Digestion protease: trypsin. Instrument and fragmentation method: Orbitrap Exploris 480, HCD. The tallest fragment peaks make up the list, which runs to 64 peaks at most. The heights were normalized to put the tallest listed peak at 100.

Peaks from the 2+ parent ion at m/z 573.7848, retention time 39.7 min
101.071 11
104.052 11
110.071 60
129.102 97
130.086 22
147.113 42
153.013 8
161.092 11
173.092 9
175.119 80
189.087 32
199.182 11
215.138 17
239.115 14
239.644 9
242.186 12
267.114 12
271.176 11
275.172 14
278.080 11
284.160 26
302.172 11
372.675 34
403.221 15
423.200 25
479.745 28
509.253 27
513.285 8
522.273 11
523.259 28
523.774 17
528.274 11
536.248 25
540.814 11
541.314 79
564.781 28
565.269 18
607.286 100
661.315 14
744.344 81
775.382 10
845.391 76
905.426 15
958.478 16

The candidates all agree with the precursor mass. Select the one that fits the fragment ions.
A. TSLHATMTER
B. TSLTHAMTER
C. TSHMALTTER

B: TSLTHAMTER. The number of matched b and y ions is 9 for A, 13 for B and 5 for C.

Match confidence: 0.99
Ions assigned: 104.052 is imm. M, 110.071 is imm. H, 161.092 is a2, 175.119 is y1, 189.087 is b2, 215.138 is LT internal, 239.115 is TH internal, 284.160 is b3-H2O, 302.172 is b3, 372.675 is y6(2+), 403.221 is b4, 423.200 is y7(2+), 479.745 is y8(2+), 522.273 is b5-H2O, 523.259 is y9(2+), 536.248 is y4, 564.781 is p-H2O(2+), 565.269 is p-NH3(2+), 607.286 is y5, 744.344 is y6, 845.391 is y7, 958.478 is y8